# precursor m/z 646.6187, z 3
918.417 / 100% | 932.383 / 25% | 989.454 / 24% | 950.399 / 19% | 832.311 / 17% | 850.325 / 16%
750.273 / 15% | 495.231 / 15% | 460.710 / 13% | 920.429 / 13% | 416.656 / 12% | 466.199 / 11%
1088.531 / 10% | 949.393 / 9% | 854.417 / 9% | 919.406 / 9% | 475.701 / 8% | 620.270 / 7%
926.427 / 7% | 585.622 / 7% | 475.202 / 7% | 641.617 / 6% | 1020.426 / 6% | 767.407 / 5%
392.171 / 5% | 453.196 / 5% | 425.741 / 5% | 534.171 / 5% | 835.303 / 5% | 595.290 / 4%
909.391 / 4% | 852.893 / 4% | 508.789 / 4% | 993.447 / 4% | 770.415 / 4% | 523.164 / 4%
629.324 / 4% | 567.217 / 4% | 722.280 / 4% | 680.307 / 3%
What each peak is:
918.417 y7
989.454 y8
832.311 b7-H2O
850.325 b7
495.231 y8^2
1088.531 y9
949.393 b8
854.417 y7-CH4SO
1020.426 b9
534.171 int PEM[+15.9949]C[+57.0215]
595.290 y10^2
Assignment: C[+119.0041]WSPGVTVAPEM[+15.9949]C[+57.0215]PIR
Posterior probability: 30%
Could also be: -
Neutral mass: 1936.834 Da

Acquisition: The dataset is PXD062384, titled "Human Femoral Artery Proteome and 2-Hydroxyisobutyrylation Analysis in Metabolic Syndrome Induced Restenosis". The sample was prepared from Homo sapiens. Protein digestion was performed with trypsin. Acquisition was done on timsTOF Pro. The software merged each recognised isotope cluster into one peak at charge 1.